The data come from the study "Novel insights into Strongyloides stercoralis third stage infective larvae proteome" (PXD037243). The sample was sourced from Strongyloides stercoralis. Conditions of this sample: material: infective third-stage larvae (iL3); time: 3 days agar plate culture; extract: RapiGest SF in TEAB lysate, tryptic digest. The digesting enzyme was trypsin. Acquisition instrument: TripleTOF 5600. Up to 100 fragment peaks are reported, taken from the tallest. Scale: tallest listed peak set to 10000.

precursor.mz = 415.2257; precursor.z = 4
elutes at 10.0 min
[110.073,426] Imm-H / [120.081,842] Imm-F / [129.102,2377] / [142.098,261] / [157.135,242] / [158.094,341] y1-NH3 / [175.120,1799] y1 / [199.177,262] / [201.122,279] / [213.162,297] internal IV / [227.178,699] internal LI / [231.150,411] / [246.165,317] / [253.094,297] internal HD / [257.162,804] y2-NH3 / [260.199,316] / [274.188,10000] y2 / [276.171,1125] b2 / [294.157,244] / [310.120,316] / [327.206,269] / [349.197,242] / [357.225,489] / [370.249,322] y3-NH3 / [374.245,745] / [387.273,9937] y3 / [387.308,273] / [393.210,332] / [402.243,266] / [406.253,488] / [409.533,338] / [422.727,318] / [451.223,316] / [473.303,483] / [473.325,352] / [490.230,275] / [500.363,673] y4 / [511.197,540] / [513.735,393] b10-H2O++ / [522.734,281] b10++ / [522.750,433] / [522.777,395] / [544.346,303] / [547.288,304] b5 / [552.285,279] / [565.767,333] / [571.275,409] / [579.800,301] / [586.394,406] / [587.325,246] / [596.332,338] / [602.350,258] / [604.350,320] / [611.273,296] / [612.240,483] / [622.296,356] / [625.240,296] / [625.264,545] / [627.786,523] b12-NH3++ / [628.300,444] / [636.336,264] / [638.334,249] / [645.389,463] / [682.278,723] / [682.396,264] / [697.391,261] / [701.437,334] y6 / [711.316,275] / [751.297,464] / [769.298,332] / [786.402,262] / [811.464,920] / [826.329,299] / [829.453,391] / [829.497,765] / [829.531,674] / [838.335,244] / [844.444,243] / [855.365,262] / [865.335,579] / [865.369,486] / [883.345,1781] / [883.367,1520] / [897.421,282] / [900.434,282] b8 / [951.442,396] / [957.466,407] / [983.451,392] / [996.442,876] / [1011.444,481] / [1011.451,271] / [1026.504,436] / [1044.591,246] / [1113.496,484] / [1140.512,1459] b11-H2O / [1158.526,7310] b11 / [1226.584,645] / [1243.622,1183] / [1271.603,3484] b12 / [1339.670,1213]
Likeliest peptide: FKGDVTHDGSNLIVR (99%)
Mods: none
Elemental formula: C72H116N22O23
Matched intensity: 54%
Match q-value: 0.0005
Source protein: Glyceraldehyde-3-phosphate dehydrogenase (A0A913IEG1)
Organism: Strongyloides stercoralis
Stretches of unproven order: F1-K2, G3-V5, T6-D8